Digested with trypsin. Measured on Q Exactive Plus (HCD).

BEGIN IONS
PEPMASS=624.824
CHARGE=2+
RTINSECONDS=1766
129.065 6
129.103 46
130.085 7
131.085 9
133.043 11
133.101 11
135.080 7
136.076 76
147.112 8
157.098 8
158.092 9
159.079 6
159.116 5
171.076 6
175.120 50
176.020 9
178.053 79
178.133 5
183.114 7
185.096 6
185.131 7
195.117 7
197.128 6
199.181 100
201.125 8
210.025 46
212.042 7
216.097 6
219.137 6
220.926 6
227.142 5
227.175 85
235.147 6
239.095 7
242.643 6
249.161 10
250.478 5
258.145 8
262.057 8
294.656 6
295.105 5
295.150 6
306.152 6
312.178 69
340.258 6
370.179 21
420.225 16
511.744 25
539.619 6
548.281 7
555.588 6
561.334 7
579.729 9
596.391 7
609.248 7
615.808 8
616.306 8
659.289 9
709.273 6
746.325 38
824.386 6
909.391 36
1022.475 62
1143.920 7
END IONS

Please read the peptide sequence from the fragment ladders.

Charge 2+ and m/z 624.824 put the neutral mass of the precursor at 1247.633 Da.

y series from the C-terminal end, starting value H2O + H+ (19.018):
y1 175.120: +156.102 = R
y2 312.178: +137.058 = H
y? 659.289: +347.111 = a stretch of undetermined residues
y? 746.325: +87.036 = S
y? 909.391: +163.066 = Y
y? 1022.475: +113.084 = L/I
MH+ exceeds the last y ion by 226.17, corresponding to a mass that would fit L/I + L/I

Start at 1.007 (a proton) and follow the b series from the N-terminus:
b2 227.175: +226.168 = a mass that would fit L/I + L/I
b3 340.258: +113.083 = L/I

These steps get as far as [gap 226.168]LYS[gap 347.111]HR, leaving the gaps open. I and L are not distinguished.

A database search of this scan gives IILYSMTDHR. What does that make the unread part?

The gap of 226.168 is II, calculated 226.168.
The gap of 347.111 is MTD, calculated 347.115.
Its calculated mass is 1247.633 Da, and the precursor gives 1247.633.

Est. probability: 99%
What each peak is: a2+ 199.181; b2+ 227.175; immonium Y 136.076; y2+ 312.178; y8+ 1022.475; y1+ 175.120; y6+ 746.325; y7+ 909.391; y8++ 511.744; y1-NH3+ 158.092; y5+ 659.289; precursor-NH3++ 616.306; b3+ 340.258; y2-NH3+ 295.150